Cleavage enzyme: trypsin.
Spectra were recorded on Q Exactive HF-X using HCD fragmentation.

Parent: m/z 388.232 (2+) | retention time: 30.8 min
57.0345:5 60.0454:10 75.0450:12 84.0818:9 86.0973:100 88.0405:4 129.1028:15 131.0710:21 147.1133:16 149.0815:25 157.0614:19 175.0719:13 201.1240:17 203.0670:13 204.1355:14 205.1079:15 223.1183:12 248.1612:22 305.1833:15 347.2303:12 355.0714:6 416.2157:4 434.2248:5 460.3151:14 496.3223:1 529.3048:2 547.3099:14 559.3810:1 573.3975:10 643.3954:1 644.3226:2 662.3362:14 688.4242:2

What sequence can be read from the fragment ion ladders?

Precursor m/z 388.232, charge 2+, neutral mass 774.449 Da.

In the y series, reading runs from the C-terminus and begins at water plus a proton (19.018):
y1 147.1133: +128.0955 = K
y2 248.1612: +101.0479 = T
y3 347.2303: +99.0691 = V
y4 460.3151: +113.0848 = L/I
y5 573.3975: +113.0824 = L/I
y6 688.4242: +115.0267 = D
Intact peptide (MH+) less the final y ion: 87.03 = S

We match the spectrum to SDILVTK, calculated mass 774.449 Da. Caveat: nothing in these steps tells L from I.

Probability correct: 0.99
Peak identities: 86.0973 = immonium L/I; 248.1612 = y2; 201.1240 = internal VT; 147.1133 = y1; 129.1028 = y1-H2O; 460.3151 = y4; 175.0719 = a2; 203.0670 = b2; 347.2303 = y3; 60.0454 = a1; 573.3975 = y5; 84.0818 = immonium K-NH3; 88.0405 = immonium D; 688.4242 = y6